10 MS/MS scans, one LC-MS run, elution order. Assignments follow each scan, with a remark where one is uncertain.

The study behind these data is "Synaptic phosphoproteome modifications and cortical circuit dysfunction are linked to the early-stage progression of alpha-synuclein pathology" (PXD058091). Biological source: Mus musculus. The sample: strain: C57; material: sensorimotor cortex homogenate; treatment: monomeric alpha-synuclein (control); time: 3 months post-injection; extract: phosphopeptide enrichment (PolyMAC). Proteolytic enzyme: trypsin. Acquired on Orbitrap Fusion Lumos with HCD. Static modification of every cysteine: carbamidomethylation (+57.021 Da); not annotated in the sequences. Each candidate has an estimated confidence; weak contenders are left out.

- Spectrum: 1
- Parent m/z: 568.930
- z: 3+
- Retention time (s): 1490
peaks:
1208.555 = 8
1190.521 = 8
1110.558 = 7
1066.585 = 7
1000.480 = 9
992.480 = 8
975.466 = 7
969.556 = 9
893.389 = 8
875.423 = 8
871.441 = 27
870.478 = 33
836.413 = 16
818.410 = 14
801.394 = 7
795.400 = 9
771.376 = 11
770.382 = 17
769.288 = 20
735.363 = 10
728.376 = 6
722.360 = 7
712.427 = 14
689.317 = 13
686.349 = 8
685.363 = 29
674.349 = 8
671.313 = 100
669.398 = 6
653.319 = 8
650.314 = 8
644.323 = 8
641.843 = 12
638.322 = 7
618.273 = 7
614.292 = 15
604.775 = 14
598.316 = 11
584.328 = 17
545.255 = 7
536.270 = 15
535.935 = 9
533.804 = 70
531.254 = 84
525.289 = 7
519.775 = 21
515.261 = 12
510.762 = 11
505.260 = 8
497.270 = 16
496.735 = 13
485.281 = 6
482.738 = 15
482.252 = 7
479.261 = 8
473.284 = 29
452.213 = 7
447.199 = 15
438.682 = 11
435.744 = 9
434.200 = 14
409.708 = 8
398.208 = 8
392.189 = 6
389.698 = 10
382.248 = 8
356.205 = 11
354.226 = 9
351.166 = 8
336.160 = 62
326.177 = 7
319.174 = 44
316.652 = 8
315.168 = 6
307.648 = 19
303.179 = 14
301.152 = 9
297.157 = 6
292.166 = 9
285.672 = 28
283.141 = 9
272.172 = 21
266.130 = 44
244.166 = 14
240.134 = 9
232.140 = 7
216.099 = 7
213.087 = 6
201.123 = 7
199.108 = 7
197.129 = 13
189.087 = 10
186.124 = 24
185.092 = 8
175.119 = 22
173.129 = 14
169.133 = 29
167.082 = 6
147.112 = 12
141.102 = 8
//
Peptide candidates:
1) YKNSLETVGT[+79.9663]PDSGR with an M+1 precursor (0.99)
Peaks accounted for:
y1	175.12
y2	232.14
y5 2+	266.13
b2	292.17
NSL-H2O internal	297.16
y6-H3PO4 2+	307.65
NSL internal	315.17
y3	319.17
y7-H3PO4 2+	336.16
b7-H2O 2+	409.71
y4	434.20
y5	531.25
parent-H3PO4 3+	535.94
parent-H3PO4 3+ isotope	536.27
y6-H3PO4	614.29
y7-H3PO4	671.31
b6	735.36
y7	769.29
y8-H3PO4	770.38
b7-H2O	818.41
b7	836.41
y10-H3PO4	1000.48

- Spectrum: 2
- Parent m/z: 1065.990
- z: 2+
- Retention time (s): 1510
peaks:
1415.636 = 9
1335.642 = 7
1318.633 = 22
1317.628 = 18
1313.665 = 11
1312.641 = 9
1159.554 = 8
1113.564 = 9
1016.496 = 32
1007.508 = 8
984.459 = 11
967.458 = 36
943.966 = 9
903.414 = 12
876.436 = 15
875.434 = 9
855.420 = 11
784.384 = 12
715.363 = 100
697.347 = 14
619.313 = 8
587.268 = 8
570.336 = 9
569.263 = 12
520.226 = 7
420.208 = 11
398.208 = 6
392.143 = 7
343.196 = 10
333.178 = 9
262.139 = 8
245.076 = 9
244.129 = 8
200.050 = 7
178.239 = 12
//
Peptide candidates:
1) VKDEFTAEKEAS[+79.9663]PPTSADK with an M+1 precursor (0.90)
Peaks accounted for:
y2-H2O	244.13
DE internal	245.08
y2	262.14
y3	333.18
b3	343.20
DEF internal	392.14
y4	420.21
b5	619.31
y7-H2O	697.35
y7	715.36
y8-H3PO4	784.38
y9-H3PO4	855.42
b8-NH3	903.41
y10-H3PO4	984.46
parent-H3PO4 2+	1016.50
b10-H2O	1159.55
y13-H3PO4	1312.64
b12-H3PO4	1317.63
b12-H3PO4 isotope	1318.63
b12	1415.64

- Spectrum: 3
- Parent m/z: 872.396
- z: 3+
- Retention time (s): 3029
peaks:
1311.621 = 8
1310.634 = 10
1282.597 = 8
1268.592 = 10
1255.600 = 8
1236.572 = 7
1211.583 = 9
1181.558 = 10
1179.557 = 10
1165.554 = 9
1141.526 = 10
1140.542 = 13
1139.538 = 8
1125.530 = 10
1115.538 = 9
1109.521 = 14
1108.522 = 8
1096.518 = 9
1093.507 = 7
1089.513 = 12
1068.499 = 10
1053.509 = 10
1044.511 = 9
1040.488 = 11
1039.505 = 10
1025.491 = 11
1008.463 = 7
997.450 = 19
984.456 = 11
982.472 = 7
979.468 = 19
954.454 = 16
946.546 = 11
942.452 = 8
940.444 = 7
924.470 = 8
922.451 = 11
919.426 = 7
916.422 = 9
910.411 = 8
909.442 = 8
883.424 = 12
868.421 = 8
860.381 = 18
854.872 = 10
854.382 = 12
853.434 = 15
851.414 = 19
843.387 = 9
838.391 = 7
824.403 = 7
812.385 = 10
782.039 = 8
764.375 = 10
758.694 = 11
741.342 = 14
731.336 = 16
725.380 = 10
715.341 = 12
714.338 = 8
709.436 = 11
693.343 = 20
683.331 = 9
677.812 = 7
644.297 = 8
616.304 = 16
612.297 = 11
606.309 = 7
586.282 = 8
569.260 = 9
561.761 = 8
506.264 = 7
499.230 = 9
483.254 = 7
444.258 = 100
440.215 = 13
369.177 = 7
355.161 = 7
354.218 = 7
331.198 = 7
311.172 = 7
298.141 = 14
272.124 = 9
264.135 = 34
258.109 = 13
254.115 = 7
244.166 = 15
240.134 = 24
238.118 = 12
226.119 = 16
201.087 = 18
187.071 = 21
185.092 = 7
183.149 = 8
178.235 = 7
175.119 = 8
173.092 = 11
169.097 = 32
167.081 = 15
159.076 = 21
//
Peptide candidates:
1) SPAFGGPGRPSEQPSPCQEGSQGGSR with an M+1 precursor (0.75)
Peaks accounted for:
b2-H2O	167.08
y1	175.12
b2	185.09
b3-H2O	238.12
b6-H2O	499.23
b12-H2O 2+	561.76
b14 2+	683.33
b18-H2O 2+	910.41
b18 2+	919.43
b10	924.47
b12	1140.54
b13	1268.59

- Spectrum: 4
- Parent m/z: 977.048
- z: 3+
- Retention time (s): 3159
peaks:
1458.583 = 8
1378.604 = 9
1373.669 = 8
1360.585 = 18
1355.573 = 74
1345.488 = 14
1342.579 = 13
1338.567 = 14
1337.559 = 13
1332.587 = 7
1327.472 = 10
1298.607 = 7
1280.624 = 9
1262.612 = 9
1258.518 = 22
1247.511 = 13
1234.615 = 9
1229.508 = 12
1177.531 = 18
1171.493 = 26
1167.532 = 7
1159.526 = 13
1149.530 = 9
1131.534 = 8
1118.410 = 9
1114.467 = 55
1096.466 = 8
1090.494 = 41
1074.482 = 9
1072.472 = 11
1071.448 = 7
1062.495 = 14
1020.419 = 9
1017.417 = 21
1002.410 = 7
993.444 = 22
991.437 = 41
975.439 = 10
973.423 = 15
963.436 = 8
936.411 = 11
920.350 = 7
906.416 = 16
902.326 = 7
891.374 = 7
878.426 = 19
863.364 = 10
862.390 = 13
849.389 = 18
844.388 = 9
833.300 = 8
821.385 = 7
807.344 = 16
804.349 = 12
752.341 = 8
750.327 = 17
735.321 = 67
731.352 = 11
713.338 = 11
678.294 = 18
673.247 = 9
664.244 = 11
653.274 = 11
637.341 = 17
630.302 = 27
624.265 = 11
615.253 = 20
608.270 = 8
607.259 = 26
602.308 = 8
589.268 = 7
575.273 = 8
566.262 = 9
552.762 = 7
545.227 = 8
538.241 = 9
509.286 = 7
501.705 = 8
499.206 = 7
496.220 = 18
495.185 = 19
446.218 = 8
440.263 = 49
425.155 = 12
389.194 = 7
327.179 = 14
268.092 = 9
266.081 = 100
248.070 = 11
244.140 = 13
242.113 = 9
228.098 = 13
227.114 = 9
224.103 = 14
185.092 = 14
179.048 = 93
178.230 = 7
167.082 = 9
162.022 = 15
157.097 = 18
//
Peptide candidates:
1) SRT[+79.9663]LS[+79.9663]QS[+79.9663]SESGTLPSGPPGHTMEVSC (0.40)
2) SRT[+79.9663]LS[+79.9663]QSS[+79.9663]ESGTLPSGPPGHTMEVSC (0.15)
3) S[+79.9663]RTLS[+79.9663]QS[+79.9663]SESGTLPSGPPGHTMEVSC (0.15)
4) S[+79.9663]RTLS[+79.9663]QSS[+79.9663]ESGTLPSGPPGHTMEVSC (0.05)
Peaks accounted for, taking the likeliest candidate:
PS-CO internal	157.10
PS-H2O internal	167.08
y1	179.05
PS internal	185.09
PSG-H2O internal	224.10
b2-NH3	227.11
PSG internal	242.11
b2	244.14
y2-H2O	248.07
y2	266.08
b3-H3PO4	327.18
PPGH internal	389.19
b3	425.16
b4-H3PO4	440.26
b8-H3PO4 2+	495.19
b4	538.24
b5-H3PO4	607.26
PGHTME internal	653.27
y13 2+	678.29
b6-H3PO4	735.32
b6	833.30
b7-H3PO4	902.33
y8	920.35
y9	1017.42
y10-H2O	1096.47
y10	1114.47
b9-H3PO4	1118.41
y11	1171.49
y12	1258.52
y13-H2O	1337.56
y13-H2O isotope	1338.57
y13	1355.57

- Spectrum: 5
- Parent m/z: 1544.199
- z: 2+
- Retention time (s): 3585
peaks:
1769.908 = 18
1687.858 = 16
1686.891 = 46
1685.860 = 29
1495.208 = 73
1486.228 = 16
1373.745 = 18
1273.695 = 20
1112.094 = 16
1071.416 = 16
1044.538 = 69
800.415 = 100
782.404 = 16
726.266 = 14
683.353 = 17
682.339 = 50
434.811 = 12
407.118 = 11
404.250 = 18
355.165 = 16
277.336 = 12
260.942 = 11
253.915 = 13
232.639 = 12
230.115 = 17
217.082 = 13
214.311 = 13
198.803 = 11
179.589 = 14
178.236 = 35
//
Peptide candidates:
1) TQSESETQESLT[+79.9663]PSEVTKPFPPSDASVK with an M+1 precursor (0.15)
2) TQS[+79.9663]ESETQ[+0.9840]ESLTPSEVTKPFPPSDASVK (0.10)
3) TQS[+79.9663]ESETQESLTPSEVTKPFPPSDASVK with an M+1 precursor (0.10)
4) TQSES[+79.9663]ETQESLTPSEVTKPFPPSDASVK with an M+1 precursor (0.05)
Peaks accounted for, taking the likeliest candidate:
b2	230.12
y4	404.25
y8-H2O	782.40
y8	800.42
y10	1044.54
y12	1273.70
y16	1685.86

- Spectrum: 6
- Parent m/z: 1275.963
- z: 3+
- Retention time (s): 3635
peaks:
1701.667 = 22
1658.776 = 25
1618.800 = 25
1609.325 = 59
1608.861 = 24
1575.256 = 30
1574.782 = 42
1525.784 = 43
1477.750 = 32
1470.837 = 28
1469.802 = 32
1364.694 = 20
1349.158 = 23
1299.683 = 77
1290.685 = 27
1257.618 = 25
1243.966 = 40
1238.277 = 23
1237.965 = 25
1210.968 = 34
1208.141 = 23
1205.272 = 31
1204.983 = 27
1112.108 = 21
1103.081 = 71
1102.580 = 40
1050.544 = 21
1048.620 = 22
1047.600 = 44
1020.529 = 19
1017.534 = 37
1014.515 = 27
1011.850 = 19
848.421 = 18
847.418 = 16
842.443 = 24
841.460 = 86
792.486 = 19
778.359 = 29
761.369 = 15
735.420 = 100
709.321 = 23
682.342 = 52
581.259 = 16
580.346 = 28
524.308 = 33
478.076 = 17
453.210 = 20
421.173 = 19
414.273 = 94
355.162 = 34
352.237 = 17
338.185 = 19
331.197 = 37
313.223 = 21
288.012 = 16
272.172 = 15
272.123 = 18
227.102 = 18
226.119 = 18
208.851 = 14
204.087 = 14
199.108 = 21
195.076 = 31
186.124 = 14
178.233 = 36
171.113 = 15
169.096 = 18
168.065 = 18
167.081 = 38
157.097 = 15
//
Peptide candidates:
1) IAKTPS[+79.9663]PPEEPS[+79.9663]PLPSPTASPN[+0.9840]HTLAPASPAPVRPR (0.90)
Peaks accounted for:
y2	272.17
b3	313.22
b4	414.27
y10 2+	524.31
b6-H3PO4	580.35
y14 2+	735.42
y7	792.49
y16 2+	841.46
y10	1047.60
y22-H2O 2+	1102.58
y22-NH3 2+	1103.08
y24-NH3 2+	1208.14
y26-H3PO4 2+	1299.68
y30-H3PO4 2+	1525.78
y30 2+	1574.78

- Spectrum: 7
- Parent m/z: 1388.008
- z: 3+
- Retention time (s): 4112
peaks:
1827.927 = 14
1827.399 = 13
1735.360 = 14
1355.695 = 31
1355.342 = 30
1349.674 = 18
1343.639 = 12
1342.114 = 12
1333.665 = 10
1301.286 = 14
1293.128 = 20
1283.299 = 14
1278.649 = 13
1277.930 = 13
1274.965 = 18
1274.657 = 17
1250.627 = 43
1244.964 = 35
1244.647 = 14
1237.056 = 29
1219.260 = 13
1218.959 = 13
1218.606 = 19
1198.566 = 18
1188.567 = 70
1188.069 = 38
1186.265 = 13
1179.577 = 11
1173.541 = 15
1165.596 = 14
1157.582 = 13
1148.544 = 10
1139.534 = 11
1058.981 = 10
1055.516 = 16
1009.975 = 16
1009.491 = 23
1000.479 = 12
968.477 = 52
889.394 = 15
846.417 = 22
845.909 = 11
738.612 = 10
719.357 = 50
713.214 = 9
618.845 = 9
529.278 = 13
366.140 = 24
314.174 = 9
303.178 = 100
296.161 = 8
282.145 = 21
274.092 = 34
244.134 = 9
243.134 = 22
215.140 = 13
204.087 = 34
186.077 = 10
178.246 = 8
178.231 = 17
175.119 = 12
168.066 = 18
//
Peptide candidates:
1) LEAPPSPSLGSGLGSKPLPPYPTEPSS[+79.9663]PERSPPSPATDQR with an M+1 precursor (0.80)
2) LEAPPSPSLGSGLGSKPLPPYPTEPS[+79.9663]SPERSPPSPATDQR with an M+1 precursor (0.10)
Peaks accounted for, taking the likeliest candidate:
y1	175.12
a2	215.14
b2	243.13
PPS internal	282.15
b3-H2O	296.16
y2	303.18
b3	314.17
y13 2+	719.36
y16-H3PO4 2+	845.91
y16-H3PO4 2+ isotope	846.42
y9	968.48
y19-H3PO4 2+	1009.49
y10	1055.52
y21-H3PO4 2+	1139.53
y22-H3PO4 2+	1188.07
y22-H3PO4 2+ isotope	1188.57
y22 2+	1237.06
y24-H3PO4 2+	1293.13
y24 2+	1342.11
y33 2+	1735.36
y35 2+	1827.40

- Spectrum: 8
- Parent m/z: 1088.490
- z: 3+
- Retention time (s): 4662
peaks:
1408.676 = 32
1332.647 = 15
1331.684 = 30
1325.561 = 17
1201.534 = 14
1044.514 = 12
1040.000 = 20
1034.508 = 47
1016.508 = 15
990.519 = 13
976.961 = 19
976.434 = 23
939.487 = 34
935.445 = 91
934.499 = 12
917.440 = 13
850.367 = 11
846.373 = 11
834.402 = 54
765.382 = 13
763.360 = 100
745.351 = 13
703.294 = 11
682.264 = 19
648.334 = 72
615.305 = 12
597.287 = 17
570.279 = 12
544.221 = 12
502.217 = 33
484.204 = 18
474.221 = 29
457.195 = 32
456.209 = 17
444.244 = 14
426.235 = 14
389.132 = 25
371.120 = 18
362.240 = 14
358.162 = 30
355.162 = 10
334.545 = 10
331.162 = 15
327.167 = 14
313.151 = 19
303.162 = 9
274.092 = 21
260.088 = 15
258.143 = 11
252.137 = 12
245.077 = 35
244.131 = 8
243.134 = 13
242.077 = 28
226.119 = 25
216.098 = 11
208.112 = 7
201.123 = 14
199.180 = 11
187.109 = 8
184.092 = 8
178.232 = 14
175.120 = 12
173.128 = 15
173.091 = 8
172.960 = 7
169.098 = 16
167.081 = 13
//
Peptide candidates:
1) GSDELLSGSVLS[+79.9663]SPNSNMSGMVVTAN[+0.9840]GNDSKK (0.90)
Peaks accounted for:
SV-H2O internal	169.10
TA internal	173.09
LS-CO internal	173.13
SV internal	187.11
LS internal	201.12
GSV-H2O internal	226.12
b3-H2O	242.08
EL internal	243.13
GSV internal	244.13
DE internal	245.08
LSG internal	258.14
b3	260.09
DSK-H2O internal	313.15
DSK internal	331.16
DEL internal	358.16
y3	362.24
b4-H2O	371.12
b4	389.13
a5	474.22
b5-H2O	484.20
b5	502.22
PNSNM internal	544.22
b6-H2O	597.29
b6	615.31
y6	648.33
y7-H2O	745.35
y7	763.36
y8	834.40
b9	846.37
y9-H2O	917.44
y9	935.45
y19 2+	976.43
y10-H2O	1016.51
y10	1034.51
y27-H3PO4 2+	1332.65
y14	1408.68

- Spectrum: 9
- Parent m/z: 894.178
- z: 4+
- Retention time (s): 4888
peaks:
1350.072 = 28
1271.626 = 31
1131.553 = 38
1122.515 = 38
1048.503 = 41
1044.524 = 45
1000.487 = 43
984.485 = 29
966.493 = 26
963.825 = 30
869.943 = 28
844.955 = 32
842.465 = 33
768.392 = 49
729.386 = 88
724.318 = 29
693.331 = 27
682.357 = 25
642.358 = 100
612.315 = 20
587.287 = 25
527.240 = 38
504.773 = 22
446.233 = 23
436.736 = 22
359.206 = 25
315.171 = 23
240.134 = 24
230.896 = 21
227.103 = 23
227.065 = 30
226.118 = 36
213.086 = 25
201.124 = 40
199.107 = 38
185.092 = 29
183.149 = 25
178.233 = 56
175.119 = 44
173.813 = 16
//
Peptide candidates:
1) SS[+79.9663]PGLYTAPVQDSLQPTAVSPTYSSDISPVSPSR with an M+2 precursor (0.50)
2) S[+79.9663]SPGLYTAPVQDSLQPTAVSPTYSSDISPVSPSR with an M+2 precursor (0.15)
3) SSPGLY[+79.9663]TAPVQDSLQPTAVSPTYSSDISPVSPSR with an M+2 precursor (0.05)
4) SSPGLYT[+79.9663]APVQDSLQPTAVSPTYSSDISPVSPSR with an M+2 precursor (0.05)
Peaks accounted for, taking the likeliest candidate:
y1	175.12
y3	359.21
y4	446.23
PVQDS internal	527.24
b6-H3PO4	587.29
y6	642.36
y7	729.39
y8	842.47
y10	1044.52
y11	1131.55

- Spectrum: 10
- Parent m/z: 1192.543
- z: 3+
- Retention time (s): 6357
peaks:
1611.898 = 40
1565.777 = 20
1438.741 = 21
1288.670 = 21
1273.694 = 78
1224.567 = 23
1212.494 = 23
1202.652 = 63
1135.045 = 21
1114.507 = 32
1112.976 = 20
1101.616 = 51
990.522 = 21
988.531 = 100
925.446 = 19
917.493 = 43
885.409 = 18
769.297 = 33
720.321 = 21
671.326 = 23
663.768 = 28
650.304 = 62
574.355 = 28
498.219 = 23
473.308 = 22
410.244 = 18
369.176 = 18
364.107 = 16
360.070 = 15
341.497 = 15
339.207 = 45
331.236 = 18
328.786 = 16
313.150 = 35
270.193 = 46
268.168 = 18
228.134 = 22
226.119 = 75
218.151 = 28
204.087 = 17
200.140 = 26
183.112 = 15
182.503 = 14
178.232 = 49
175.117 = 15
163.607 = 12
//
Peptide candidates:
1) RLS[+79.9663]NVSS[+79.9663]S[+79.9663]GS[+79.9663]INLLESPQLATLAEDVTAALAK (0.15)
2) RLS[+79.9663]NVS[+79.9663]S[+79.9663]SGS[+79.9663]INLLESPQLATLAEDVTAALAK (0.15)
3) RLS[+79.9663]NVS[+79.9663]SS[+79.9663]GS[+79.9663]INLLESPQLATLAEDVTAALAK (0.15)
4) RLS[+79.9663]NVS[+79.9663]S[+79.9663]S[+79.9663]GSINLLESPQLATLAEDVTAALAK (0.10)
Peaks accounted for, taking the likeliest candidate:
y2-H2O	200.14
y2	218.15
PQ internal	226.12
IN internal	228.13
b2	270.19
SPQ internal	313.15
y3	331.24
b6 2+	369.18
y5	473.31
y6	574.36
b5	650.30
b13-H3PO4 2+	769.30
y9	917.49
y10	988.53
y11	1101.62
y12	1202.65
y13	1273.69
y16	1611.90